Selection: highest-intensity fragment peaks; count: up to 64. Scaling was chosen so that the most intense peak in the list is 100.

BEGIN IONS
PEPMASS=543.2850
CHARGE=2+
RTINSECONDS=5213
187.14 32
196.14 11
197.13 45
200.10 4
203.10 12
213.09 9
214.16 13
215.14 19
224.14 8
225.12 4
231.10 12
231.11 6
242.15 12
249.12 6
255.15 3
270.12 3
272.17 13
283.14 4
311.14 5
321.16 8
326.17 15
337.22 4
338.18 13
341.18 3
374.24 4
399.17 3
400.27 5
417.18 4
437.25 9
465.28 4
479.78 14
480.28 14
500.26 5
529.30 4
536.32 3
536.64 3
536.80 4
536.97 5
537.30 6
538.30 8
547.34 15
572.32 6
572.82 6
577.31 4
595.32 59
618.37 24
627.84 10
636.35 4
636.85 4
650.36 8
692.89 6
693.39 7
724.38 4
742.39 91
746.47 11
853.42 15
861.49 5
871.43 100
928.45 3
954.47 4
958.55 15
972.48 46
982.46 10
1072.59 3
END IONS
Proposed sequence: LTEFGTVYR
Posterior probability: 99%
Modified residues: none
Precursor error: +0.1 ppm
Intensity explained: 61%
Backbone bonds with an ion: 7 of 8
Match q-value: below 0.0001
Organism: Chlorobaculum tepidum
Order taken from the database: Y8-R9
Fragment assignments: 338.18: y2 +YR, 437.25: y3 +V, 538.30: y4 +T, 595.32: y5 +G, 742.39: y6 +F, 871.43: y7 +E, 972.48: y8 +T, 215.14: b2 +LT, 321.16: y2-NH3, 577.31: y5-H2O, 724.38: y6-H2O, 853.42: y7-H2O, 954.47: y8-H2O, 197.13: b2-H2O, 326.17: b3-H2O, 187.14: a2, 203.10: internal-TE-CO, 213.09: internal-TE-H2O, 231.10: internal-TE

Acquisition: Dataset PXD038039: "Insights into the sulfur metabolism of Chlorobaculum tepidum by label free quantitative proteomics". Sample organism: Chlorobaculum tepidum TLS. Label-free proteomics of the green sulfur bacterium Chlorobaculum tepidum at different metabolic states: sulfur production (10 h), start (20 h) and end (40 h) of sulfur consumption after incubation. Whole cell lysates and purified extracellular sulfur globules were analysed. Protein cleavage by trypsin. How were the ions fragmented? By HCD.